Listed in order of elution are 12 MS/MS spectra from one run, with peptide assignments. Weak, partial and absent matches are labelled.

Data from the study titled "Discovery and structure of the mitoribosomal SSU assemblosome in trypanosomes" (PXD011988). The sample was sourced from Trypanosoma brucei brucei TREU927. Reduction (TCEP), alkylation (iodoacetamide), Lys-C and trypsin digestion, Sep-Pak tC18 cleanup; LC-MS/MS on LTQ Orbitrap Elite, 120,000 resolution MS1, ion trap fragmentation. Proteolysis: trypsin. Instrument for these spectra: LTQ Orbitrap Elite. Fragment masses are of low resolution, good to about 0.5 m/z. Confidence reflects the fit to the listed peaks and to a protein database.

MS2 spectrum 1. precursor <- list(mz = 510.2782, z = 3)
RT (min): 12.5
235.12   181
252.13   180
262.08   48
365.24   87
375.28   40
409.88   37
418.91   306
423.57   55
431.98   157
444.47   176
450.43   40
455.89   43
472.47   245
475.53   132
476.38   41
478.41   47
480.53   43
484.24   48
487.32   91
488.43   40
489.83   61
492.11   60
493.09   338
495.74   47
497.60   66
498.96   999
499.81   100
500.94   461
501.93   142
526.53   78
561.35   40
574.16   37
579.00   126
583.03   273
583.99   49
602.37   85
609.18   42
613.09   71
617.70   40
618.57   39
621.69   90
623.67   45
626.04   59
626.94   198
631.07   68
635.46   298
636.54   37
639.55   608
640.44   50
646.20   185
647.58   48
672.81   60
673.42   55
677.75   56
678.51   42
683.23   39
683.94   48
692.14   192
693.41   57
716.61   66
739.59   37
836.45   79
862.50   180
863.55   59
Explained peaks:
487.32: y4
602.37: y5 +N(deam)
836.45: y7 +PH
418.91: y7 2+
583.03: y10 2+ +LTN
639.55: y11 2+ +L
472.47: y12 3+ +H
252.13: b2 +NH
365.24: b3 +L
478.41: b4 +L
693.41: b6 +TN
579.00: b10 2+
635.46: b11 2+ +I
692.14: b12 2+ +I
235.12: b2-NH3
561.35: b5-H2O
488.43: y4 M+1
ID: NHLLTNPHN(deam)NIIK
Conf.: 75%
Other candidates: NHLLTNPHNN(deam)IIK - 25%
These differ only in where the modification sits.
Neutral mass: 1527.813 Da

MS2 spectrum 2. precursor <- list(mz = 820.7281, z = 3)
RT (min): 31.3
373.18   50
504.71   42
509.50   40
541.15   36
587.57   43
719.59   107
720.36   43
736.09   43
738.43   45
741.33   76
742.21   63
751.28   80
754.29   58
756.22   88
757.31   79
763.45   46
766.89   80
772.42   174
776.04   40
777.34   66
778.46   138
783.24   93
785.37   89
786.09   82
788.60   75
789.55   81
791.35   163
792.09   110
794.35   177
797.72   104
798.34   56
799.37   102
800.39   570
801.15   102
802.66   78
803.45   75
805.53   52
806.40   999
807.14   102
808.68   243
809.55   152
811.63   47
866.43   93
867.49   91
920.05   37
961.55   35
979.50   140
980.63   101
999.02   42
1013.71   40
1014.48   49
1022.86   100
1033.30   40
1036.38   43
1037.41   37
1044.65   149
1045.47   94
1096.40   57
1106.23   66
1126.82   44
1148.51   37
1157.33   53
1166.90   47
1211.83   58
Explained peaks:
373.18: y3 +PEK
741.33: y13 2+
797.72: y14 2+ +L
783.24: y21 3+
751.28: b7
866.43: b8 +D
979.50: b9 +L
1044.65: b19 2+
772.42: b21 3+ +PE
980.63: b9 M+1
ID: LHTAGRDDLPPIPTTATYEPEK with a calcium ion in place of two protons (+37.947 Da) (unlocalised)
Conf.: 40%
Neutral mass: 2459.162 Da

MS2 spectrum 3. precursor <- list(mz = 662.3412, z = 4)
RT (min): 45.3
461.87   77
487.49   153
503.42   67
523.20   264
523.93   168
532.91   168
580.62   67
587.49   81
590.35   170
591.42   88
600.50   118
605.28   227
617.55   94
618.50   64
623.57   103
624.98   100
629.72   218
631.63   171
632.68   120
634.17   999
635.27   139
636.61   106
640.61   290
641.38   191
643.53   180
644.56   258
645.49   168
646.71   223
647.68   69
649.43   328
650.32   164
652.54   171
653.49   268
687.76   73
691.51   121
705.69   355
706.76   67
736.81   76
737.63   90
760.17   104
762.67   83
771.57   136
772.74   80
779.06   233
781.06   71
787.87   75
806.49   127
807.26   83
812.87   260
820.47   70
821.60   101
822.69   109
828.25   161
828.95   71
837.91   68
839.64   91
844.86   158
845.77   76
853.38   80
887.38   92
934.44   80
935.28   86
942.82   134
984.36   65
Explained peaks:
503.42: y5
590.35: y6 +S
691.51: y7 +T
935.28: y18 2+
984.36: y19 2+ +V
736.81: b13 2+
705.69: y14 2+ or y20 3+
591.42: y6 M+1
ID: LPTGYFVEETVHVSLPN(deam)ATSNGGKK
Conf.: 20%
Other candidates: LPTGYFVEETVHVSLPNATSNGGKK as its M+1 isotope - 10%; LPTGYFVEETVHVSLPNATSN(deam)GGKK - 5%
Neutral mass: 2645.336 Da

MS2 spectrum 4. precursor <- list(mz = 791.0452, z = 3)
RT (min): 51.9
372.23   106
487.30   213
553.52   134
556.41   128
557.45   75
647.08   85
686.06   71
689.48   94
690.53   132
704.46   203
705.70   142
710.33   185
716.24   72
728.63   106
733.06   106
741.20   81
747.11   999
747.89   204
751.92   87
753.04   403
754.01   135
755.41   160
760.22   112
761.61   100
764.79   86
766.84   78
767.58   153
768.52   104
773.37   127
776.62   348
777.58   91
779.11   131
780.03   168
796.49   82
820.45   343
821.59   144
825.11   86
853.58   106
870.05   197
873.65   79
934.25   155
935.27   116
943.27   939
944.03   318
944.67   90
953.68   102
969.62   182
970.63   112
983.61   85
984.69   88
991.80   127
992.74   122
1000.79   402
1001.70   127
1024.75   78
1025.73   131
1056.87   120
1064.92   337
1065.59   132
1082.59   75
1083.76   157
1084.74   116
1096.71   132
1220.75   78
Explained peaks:
553.52: y4
820.45: y7 +PGI
983.61: y8 +Y
760.22: y12 2+
943.27: y16 2+
1000.79: y17 2+ +D
1064.92: y18 2+ +K
710.33: y18 3+
753.04: y19 3+ +Q
372.23: b3 +DQK
487.30: b4 +D
796.49: b7 +PVI
776.62: b13 2+
825.11: b14 2+ +P
686.06: b12-H2O 2+
767.58: b13-H2O 2+
853.58: b8 or b15 2+
991.80: b17 2+ or y17-H2O 2+
821.59: y7 M+1
ID: DQKDPVIGPEWTYPGIYENK, carrying a sodium ion in place of a proton (+21.982 Da) at an undetermined site
Conf.: 90%
Neutral mass: 2370.114 Da

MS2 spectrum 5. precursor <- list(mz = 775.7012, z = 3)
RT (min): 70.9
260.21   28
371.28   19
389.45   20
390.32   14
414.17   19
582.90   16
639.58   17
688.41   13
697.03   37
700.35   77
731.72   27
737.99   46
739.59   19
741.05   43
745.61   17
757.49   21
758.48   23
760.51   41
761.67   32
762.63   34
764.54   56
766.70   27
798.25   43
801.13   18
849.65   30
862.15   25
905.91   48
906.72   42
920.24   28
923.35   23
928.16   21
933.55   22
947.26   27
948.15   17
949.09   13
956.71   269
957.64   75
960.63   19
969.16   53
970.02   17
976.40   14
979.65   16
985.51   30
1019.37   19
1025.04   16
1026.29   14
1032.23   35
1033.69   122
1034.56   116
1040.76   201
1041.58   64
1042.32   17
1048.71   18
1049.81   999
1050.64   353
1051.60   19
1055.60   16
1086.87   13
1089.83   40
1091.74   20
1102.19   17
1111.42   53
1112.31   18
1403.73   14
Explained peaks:
260.21: y2 +LK
933.55: y8
849.65: y15 2+
905.91: y16 2+ +I
956.71: y17 2+ +T
1049.81: y18 2+ +W
923.35: b7
697.03: b12 2+
862.15: b15 2+ +SDQ
969.16: b17 2+ +VD
1033.69: b18 2+ +E
1040.76: y18-H2O 2+
ID: NIWTIEQVAALDSDQVDELK and a calcium ion in place of two protons (+37.947 Da), position not fixed by the fragments
Conf.: 90%
Neutral mass: 2324.082 Da

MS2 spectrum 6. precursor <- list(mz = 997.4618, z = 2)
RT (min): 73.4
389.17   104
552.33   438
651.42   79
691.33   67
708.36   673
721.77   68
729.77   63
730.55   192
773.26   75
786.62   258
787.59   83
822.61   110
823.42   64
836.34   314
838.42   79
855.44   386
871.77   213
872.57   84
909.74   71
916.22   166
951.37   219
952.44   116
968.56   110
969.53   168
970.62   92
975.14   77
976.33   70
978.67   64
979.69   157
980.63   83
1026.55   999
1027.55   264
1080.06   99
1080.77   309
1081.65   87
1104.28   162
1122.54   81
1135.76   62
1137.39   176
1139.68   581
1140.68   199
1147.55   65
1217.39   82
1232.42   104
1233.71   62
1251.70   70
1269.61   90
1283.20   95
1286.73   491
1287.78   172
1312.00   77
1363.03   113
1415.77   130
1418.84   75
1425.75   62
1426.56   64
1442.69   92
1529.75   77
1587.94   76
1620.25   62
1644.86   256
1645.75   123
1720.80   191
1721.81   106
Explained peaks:
389.17: y3 +DVR
552.33: y4 +Y
651.42: y5 +V
969.53: y8 +NFG
1026.55: y9 +G
1139.68: y10 +L
1286.73: y11 +F
1415.77: y12 +E
1529.75: y13 +N
1644.86: y14 +N(deam)
916.22: y15 2+ +W
968.56: b7
1442.69: b12
1720.80: b14 +YD
691.33: b5-NH3
838.42: b6-NH3
951.37: b7-NH3
1122.54: b9-NH3
1269.61: b10-NH3
1425.75: b12-NH3
708.36: b5 or y6
855.44: b6 or y7
952.44: b7-NH3 M+1
970.62: y8 M+1
1027.55: y9 M+1
1140.68: y10 M+1
1287.78: y11 M+1
1426.56: b12-NH3 M+1
1645.75: y14 M+1
1721.81: b14 M+1
ID: YWN(deam)NEFLGNFGVYDVR
Conf.: 75%
Other candidates: YWNN(deam)EFLGNFGVYDVR - 20%
These differ only in where the modification sits.
Neutral mass: 1992.909 Da

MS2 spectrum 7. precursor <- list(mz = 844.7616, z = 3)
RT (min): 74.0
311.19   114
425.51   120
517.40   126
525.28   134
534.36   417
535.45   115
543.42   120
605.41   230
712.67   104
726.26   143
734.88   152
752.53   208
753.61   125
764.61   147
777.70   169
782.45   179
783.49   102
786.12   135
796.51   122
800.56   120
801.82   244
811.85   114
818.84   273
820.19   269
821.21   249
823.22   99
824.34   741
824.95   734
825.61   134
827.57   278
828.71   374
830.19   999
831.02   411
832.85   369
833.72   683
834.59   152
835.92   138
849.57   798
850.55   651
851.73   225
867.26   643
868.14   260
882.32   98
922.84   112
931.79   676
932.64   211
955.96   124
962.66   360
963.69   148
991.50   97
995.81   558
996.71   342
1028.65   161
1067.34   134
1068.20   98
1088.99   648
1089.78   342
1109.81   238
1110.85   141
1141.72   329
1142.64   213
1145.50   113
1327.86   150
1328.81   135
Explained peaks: none
ID: none found
Neutral mass: 2531.263 Da

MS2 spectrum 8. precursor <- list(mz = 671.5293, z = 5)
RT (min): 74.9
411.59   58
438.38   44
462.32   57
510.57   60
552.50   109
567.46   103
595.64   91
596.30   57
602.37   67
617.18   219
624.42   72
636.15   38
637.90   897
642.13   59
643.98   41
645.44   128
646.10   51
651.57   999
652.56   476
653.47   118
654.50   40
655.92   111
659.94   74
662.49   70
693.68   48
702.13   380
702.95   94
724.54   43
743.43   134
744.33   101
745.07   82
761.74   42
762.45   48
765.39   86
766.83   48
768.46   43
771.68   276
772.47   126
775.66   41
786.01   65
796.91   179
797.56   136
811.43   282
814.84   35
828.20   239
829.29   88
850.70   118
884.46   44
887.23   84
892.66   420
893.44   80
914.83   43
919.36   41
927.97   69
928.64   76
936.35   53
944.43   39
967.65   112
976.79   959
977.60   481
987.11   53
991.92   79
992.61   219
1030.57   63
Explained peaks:
892.66: y14 2+
927.97: y15 2+ +A
976.79: y16 2+ +P
595.64: b11 2+
702.13: b13 2+ +NV
786.01: b15 2+ +PA
850.70: b16 2+ +E
ID: IGPIGLEPHQFNVPAELGFVEQYDNLQYK and a calcium ion in place of two protons (+37.947 Da), position not fixed by the fragments
Conf.: 40%
Neutral mass: 3352.610 Da

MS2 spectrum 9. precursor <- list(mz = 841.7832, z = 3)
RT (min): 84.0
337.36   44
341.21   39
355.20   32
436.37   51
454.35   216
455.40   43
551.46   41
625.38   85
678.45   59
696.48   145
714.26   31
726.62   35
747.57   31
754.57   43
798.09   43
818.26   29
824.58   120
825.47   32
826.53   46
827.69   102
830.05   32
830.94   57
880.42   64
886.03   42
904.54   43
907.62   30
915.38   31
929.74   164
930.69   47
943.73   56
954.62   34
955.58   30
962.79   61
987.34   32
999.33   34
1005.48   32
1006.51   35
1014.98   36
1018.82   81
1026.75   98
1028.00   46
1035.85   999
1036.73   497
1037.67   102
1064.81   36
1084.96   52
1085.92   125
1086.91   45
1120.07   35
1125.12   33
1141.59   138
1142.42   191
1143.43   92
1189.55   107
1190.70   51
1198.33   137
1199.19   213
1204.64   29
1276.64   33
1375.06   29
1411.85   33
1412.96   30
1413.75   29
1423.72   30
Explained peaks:
754.57: y6
954.62: y8 +SL
929.74: y17 2+
1035.85: y19 2+ +PD
1084.96: y20 2+ +V
1141.59: y21 2+ +L
1198.33: y22 2+ +L
355.20: b3 +KLL
454.35: b4 +V
551.46: b5 +P
827.69: y15-H2O 2+
1026.75: y19-H2O 2+
436.37: b4-H2O
747.57: b7-H2O
824.58: a8
455.40: b4 M+1
ID: KLLVPDVSPLSPTAESLLSMFEK + a sodium ion in place of a proton (+21.982 Da) (site open)
Conf.: 90%
Neutral mass: 2522.328 Da

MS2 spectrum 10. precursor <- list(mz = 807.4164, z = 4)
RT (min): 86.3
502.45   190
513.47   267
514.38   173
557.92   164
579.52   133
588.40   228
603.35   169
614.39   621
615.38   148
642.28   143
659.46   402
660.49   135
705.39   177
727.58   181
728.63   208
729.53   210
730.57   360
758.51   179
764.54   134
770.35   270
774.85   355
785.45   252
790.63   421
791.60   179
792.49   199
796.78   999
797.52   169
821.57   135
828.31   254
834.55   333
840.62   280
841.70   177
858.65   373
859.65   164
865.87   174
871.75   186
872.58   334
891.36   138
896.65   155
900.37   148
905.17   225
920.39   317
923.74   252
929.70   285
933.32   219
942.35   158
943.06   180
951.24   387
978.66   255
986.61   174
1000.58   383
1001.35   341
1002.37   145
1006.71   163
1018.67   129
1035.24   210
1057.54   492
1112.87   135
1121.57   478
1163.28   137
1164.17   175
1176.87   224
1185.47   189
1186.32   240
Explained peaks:
513.47: y4
614.39: y5 +T
727.58: y6 +L
840.62: y7 +I
951.24: y16 2+
1000.58: y17 2+ +V
1057.54: y18 2+ +L
1121.57: y19 2+ +Q
588.40: b6
659.46: b7 +A
730.57: b8 +A
858.65: b9 +Q
986.61: b10 +Q
557.92: b11 2+ +Q
1185.47: y20 2+ or b22-H2O 2+
615.38: y5 M+1
660.49: b7 M+1
841.70: y7 M+1
859.65: b9 M+1
ID: SRGSLSAAQQQLVQLETSVYSDILTPLQR with a potassium ion in place of a proton (+37.956 Da); the site is not settled
Conf.: 40%
Neutral mass: 3225.636 Da

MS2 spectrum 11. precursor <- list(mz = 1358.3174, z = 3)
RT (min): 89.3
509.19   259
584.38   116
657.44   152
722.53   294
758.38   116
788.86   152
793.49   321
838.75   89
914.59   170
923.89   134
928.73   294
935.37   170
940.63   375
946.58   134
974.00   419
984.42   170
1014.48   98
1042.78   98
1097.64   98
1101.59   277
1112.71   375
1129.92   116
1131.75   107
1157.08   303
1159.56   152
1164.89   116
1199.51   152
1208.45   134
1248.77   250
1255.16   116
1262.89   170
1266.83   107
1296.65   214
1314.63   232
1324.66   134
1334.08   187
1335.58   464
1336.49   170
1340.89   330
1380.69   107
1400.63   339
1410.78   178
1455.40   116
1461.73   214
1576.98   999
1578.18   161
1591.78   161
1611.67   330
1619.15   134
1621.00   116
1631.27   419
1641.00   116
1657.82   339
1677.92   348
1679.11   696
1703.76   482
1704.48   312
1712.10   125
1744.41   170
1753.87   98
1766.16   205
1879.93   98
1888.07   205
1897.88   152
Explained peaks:
793.49: y7
1576.98: y15
1677.92: y16 +T
1897.88: y18 +GY
1208.45: y22 2+
758.38: b6
1101.59: b9 +EIT
1400.63: b12 +AVE
1657.82: b14 +QE
1461.73: y14-H2O
940.63: y18-H2O 2+
1631.27: b29-H2O 2+
1744.41: b31-H2O 2+
1248.77: b21 2+ or y12-NH3
ID: HVTC(cam)MEEITAVEQELQEFGYTPDVTGNSILISAYAR as its M+1 isotope
Conf.: 85%
Calculated monoisotopic mass: 4070.9241 Da; Intensity explained: 31%; Neutral mass: 4071.930 Da (M+1 peak)

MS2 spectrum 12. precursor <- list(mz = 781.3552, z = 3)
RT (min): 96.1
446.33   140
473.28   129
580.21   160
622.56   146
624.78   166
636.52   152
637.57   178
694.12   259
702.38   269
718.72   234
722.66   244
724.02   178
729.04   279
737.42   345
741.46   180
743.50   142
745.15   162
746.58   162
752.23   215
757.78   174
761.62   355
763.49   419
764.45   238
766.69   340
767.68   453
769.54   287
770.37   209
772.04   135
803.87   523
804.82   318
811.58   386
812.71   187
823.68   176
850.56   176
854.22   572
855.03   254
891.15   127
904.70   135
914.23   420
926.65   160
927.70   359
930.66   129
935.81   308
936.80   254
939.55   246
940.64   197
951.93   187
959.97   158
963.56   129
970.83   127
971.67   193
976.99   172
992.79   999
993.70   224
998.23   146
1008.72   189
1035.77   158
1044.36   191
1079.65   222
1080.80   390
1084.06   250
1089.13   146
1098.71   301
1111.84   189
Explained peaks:
811.58: y6
939.55: y7 +Q
1111.84: y9 +TA
803.87: y13 2+
854.22: y14 2+ +T
935.81: y15 2+ +Y
992.79: y16 2+ +N
473.28: b4
737.42: b6 +YT
702.38: b12 2+
766.69: b13 2+ +Q
1098.71: b18 2+
812.71: y6 M+1
ID: DGWNYTPLFDTAQWSFMLK with a sodium ion in place of a proton (+21.982 Da); the site is not settled
Conf.: 40%
Neutral mass: 2341.044 Da